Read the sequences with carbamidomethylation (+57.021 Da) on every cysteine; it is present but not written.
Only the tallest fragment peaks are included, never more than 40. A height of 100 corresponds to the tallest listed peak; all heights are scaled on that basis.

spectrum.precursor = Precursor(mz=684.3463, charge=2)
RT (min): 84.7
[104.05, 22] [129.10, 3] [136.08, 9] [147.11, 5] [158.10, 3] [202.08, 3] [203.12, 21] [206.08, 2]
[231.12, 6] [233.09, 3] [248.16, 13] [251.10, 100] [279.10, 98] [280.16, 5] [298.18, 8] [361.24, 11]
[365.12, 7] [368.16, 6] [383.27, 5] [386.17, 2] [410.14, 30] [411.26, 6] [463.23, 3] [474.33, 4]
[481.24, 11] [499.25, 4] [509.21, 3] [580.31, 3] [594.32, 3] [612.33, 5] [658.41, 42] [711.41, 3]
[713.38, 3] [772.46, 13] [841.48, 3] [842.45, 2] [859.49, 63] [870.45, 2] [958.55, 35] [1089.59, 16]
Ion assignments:
y1 147.11
y2 248.16
y3 361.24
y4 474.33
y6 658.41
y7 772.46
y8 859.49
y9 958.55
y10 1089.59
b2 279.10
b3 410.14
b4 509.21
y1-18 129.10
y8-18 841.48
y8-17 842.45
a2 251.10
int. SN 202.08
int. MV-28 203.12
int. MV 231.12
int. PSL-18 280.16
int. PSL 298.18
int. SNPS 386.17
int. PSLI 411.26
immonium M 104.05
immonium Y 136.08
Assignment: DYMVSNPSLITK
Estimated confidence: confident, 99%
Modifications: none
Chemical formula: C60H98N14O20S
Error: -1.6 ppm
Explained intensity: 89%
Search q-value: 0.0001
Protein: Uroplakin-1a (Upk1a, Q9D132)
Species: Mus musculus
Neutral mass: 1366.678 Da
Order not fixed by the main ion series: D1-Y2, P7-S8

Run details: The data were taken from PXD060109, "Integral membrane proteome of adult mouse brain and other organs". This one is from Mus musculus. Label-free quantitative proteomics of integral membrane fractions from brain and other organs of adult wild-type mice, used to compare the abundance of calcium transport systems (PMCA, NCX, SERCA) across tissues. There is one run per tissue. Recorded for this sample: genotype: wild type; material: bladder; extract: integral membrane fraction (carbonate-extracted); time: adult. enzyme=trypsin.